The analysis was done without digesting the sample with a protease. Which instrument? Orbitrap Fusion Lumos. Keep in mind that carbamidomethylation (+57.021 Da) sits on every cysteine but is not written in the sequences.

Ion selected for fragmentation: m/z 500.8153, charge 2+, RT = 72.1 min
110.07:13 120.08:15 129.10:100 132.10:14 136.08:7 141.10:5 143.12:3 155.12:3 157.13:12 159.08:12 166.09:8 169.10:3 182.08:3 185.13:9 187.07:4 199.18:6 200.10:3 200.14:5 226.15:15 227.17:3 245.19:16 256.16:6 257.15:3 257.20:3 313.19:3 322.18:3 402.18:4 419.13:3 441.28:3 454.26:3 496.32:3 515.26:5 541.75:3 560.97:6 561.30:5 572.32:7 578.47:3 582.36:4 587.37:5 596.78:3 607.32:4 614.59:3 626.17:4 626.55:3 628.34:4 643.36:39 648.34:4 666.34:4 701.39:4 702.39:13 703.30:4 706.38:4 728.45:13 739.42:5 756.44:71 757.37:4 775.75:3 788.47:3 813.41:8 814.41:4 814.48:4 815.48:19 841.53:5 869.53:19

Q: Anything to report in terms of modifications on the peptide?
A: Modifications to report: none.

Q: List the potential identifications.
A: KLAQMAILL - 98%

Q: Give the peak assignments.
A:
132.10  y1+
227.17  y2-H2O+
245.19  y2+
313.19  internal-LAQ
322.18  b6++
402.18  internal-AQMA
441.28  b4+
572.32  b5+
643.36  b6+
728.45  a7+
739.42  b7-NH3+
756.44  b7+
841.53  a8+
869.53  b8+

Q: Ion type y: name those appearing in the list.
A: y1 and y2.

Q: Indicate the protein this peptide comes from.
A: Protein angel homolog 1 (ANGEL1, Q9UNK9, Homo sapiens), residues 403 to 411.

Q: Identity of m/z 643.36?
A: m/z 643.36 corresponds to b6+, i.e. the first 6 residues (KLAQMA), charge 1+.